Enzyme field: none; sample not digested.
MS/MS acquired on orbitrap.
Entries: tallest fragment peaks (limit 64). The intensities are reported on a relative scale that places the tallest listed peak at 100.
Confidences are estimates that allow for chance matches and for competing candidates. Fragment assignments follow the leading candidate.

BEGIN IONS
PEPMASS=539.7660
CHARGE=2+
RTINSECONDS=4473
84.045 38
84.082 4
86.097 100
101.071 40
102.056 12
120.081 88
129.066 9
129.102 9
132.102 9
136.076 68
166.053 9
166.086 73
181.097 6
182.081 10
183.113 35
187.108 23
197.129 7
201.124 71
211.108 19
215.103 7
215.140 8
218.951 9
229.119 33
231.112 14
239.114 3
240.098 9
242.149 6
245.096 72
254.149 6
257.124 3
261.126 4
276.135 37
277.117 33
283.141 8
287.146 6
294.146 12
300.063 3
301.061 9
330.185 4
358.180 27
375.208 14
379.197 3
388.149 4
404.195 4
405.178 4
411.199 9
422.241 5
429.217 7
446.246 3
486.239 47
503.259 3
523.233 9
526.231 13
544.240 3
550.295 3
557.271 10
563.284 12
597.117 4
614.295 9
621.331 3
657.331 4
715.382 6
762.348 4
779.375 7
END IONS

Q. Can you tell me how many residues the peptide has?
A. Residues: 9.

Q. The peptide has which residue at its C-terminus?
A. Phenylalanine [F].

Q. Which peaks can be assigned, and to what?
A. [(166.09, "y1+ +F"), (294.15, "y2+ +Q"), (779.38, "y6+"), (229.12, "b2+ +EV"), (544.24, "b5+ +APM[+15.9949]"), (657.33, "b6+ +L"), (276.14, "y2-H2O+"), (277.12, "y2-NH3+"), (404.20, "y3-H2O+"), (405.18, "y3-NH3+"), (715.38, "y6-CH4SO+"), (762.35, "y6-NH3+"), (211.11, "b2-H2O+"), (379.20, "b4-H2O+"), (526.23, "b5-H2O+"), (102.06, "a1+"), (201.12, "a2+"), (242.15, "LQ internal"), (245.10, "PM[+15.9949] internal"), (257.12, "QQ internal"), (261.13, "M[+15.9949]L internal"), (358.18, "PM[+15.9949]L internal"), (429.22, "APM[+15.9949]L internal"), (486.24, "PM[+15.9949]LQ internal"), (614.30, "PM[+15.9949]LQQ internal"), (84.05, "Imm-E-H2O"), (86.10, "Imm-L/I"), (101.07, "Imm-Q"), (120.08, "Imm-F")]

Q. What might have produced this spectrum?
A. EVAPM[+15.9949]LQQF 99%

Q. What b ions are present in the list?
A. b2, b5 and b6.

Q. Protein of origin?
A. Transportin-1 (TNPO1, Q92973), residues 793 to 801 (other genes whose proteins hold it: 1).

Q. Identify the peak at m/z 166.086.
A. What appears at m/z 166.086 is y1+, namely the last residue (F), charge 1+.